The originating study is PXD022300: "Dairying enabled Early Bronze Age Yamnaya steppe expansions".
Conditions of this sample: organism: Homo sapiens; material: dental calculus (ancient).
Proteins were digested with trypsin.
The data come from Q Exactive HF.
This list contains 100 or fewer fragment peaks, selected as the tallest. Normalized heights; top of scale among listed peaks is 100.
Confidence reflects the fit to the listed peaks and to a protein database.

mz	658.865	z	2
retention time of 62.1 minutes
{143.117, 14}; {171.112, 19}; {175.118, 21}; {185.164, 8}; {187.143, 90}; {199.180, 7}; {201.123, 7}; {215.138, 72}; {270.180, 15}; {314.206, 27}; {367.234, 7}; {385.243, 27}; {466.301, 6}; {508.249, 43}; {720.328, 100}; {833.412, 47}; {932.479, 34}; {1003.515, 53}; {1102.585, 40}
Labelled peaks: 175.118 is y1 | 508.249 is y4 | 720.328 is y6 | 833.412 is y7 | 932.479 is y8 | 1003.515 is y9 | 1102.585 is y10 | 215.138 is b2 | 314.206 is b3 | 385.243 is b4 | 367.234 is b4-H2O | 466.301 is b5-H2O | 187.143 is a2 | 143.117 is VA-CO internal | 171.112 is VA internal | 270.180 is VAV internal
Candidates, best first: {"TIVAVLPDFGER": "confident, 99%"}
Formula: C60H97N15O18
Calculated monoisotopic mass: 1315.7136 Da
Cleavages seen: 7 of 11
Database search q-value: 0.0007
Residues whose order the peaks leave open: T1-I2, P7-D8, F9-E11